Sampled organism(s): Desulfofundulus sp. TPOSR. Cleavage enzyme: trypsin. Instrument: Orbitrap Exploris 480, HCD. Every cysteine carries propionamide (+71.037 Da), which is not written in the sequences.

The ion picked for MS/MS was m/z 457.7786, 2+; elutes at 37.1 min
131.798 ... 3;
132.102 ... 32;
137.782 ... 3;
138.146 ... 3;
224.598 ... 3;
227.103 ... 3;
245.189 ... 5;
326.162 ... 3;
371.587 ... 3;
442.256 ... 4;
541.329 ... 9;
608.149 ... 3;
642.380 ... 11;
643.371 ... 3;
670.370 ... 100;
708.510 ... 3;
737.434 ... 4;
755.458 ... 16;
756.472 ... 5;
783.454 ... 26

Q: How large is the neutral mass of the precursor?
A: 913.543 Da; that is (m/z − 1.00728) times 2.

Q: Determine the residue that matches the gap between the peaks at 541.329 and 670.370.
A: A residue mass of 129.043, that of glutamate (E), matches the observed gap of 129.041.

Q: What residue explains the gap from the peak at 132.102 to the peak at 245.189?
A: It works out to 113.087, which fits leucine or isoleucine (L/I) (residue mass 113.084).

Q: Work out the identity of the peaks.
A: y1 (132.102) | y2 (245.189) | b2-NH3 (326.162) | b3 (442.256) | b4 (541.329) | a5 (642.380) | b5 (670.370) | a6 (755.458) | b6 (783.454)

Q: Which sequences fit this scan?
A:
  WRVVEIL, 95%

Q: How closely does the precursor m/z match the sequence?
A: Theoretical m/z = 457.7765, thus error = +4.5 ppm.

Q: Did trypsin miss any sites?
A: Yes, 1: after R2.